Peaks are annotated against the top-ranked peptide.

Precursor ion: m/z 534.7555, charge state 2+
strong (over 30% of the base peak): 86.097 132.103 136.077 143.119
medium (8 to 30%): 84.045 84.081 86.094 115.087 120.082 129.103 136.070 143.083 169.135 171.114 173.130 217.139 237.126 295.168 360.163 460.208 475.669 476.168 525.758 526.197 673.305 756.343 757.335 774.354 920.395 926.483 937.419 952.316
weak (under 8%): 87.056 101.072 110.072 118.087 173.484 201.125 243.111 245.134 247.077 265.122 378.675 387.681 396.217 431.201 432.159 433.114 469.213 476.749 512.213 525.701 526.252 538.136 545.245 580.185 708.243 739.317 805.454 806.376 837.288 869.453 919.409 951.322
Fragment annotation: 132.103 y(1) +L, 295.168 y(2) +Y, 396.217 y(3) +T, 245.134 b(2) +IM, 360.163 b(3) +D, 431.201 b(4) +A, 545.245 b(5) +N, 673.305 b(6) +Q, 774.354 b(7) +T, 937.419 b(8) +Y, 806.376 y(7)-H2O, 756.343 b(7)-H2O, 919.409 b(8)-H2O, 920.395 b(8)-NH3, 217.139 a(2), 525.758 precursor-H2O++, 526.252 precursor-NH3++, 237.126 int. TY-CO, 243.111 int. NQ, 247.077 int. MD, 265.122 int. TY, 432.159 int. MDAN, 84.045 immonium Q-NH3, 86.097 immonium L/I, 87.056 immonium N, 101.072 immonium Q, 136.077 immonium Y
What it could be:
1) IMDANQTYL (confidence 99%)
Modified residues: none | Theoretical neutral mass: 1067.4957 Da | Backbone bonds with an ion: 7 of 8 | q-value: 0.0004 | Source protein: FAS-associated factor 2 (FAF2, Q96CS3) | Location: 265-273 | Protein's organism: Homo sapiens | Observed mass: 1067.496 Da

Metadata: organism=Homo sapiens. The peptides were not produced by a protease digestion step. Fragmentation was carried out by HCD, with Orbitrap Fusion as the instrument.